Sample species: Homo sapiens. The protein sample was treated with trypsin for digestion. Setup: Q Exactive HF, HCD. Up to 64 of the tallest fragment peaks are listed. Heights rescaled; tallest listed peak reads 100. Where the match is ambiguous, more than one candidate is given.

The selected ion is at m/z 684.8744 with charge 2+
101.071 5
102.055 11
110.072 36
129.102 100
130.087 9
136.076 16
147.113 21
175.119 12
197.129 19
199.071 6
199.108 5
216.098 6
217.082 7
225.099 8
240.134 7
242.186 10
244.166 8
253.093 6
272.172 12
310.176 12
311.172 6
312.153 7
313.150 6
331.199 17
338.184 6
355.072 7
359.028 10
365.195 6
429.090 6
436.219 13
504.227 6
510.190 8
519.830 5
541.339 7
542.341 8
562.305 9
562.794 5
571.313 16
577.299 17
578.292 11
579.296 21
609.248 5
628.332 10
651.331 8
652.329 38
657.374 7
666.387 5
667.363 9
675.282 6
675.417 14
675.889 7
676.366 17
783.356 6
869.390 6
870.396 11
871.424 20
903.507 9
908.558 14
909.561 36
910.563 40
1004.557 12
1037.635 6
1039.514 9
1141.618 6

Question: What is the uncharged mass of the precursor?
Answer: 1367.734 Da, calculated as (m/z − 1.00728) × 2.

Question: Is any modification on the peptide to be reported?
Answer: Negative.

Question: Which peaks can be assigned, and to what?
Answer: y1+ = 147.11 | y7+ = 903.51 | y8+ = 1004.56 | y9+ = 1141.62 | y9++ = 571.31 | y10++ = 628.33 | b3+ = 365.20 | y1-H2O+ = 129.10 | y1-NH3+ = 130.09 | y9-H2O++ = 562.31 | y9-NH3++ = 562.79 | parent-NH3++ = 676.37 | imm(Q) = 101.07 | imm(E) = 102.06 | imm(H) = 110.07

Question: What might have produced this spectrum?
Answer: INHTFRPQVEK
How sure: secure
Runners-up: nothing close

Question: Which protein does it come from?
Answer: Biorientation of chromosomes in cell division protein 1-like 1 (BOD1L1, Q8NFC6), residues 143 to 153.

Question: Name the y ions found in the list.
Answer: y1, y7, y8, y9 and y10.

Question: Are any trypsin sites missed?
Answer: Count: 0.

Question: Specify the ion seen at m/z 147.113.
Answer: It is y1+ at m/z 147.113: the last residue (K), charge 1+.